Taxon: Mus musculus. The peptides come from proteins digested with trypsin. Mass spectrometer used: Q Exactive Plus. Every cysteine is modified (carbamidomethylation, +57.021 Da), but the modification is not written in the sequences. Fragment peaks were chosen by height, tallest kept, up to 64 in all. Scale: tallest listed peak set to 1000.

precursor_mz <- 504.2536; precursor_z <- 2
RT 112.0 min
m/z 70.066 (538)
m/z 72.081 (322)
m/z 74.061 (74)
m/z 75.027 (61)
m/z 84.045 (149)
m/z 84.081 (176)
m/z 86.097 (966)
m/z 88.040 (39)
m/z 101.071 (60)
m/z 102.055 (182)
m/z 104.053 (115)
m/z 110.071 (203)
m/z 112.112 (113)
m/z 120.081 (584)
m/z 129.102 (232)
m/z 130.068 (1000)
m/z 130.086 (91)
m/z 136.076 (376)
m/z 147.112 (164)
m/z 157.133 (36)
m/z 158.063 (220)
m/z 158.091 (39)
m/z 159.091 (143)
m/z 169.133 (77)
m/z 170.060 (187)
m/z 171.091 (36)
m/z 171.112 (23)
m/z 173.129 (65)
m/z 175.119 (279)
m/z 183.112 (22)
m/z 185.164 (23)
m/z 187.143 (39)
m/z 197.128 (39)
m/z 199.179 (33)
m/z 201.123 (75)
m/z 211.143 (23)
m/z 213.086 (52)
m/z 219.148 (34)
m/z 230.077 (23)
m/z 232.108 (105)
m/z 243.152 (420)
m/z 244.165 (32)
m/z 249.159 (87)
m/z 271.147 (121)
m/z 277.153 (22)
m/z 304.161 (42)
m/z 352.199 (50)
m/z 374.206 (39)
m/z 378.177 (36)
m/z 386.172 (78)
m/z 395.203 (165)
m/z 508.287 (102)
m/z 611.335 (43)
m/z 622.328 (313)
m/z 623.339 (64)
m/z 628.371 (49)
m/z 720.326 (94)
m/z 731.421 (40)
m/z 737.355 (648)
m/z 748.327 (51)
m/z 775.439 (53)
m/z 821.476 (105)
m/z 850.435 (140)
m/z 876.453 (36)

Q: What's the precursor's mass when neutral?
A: The m/z less the proton mass (1.00728), all multiplied by 2, is 1006.493 Da.

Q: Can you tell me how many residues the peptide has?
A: Peptide length = 8 residues.

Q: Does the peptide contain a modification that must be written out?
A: None.

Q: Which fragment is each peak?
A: 120.081: immonium F; 72.081: immonium V; 622.328: y5; 175.119: y1; 508.287: y4; 88.040: immonium D; 158.091: y1-NH3; 230.077: b2

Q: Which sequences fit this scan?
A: NDRNVFSR
Assignment confidence: good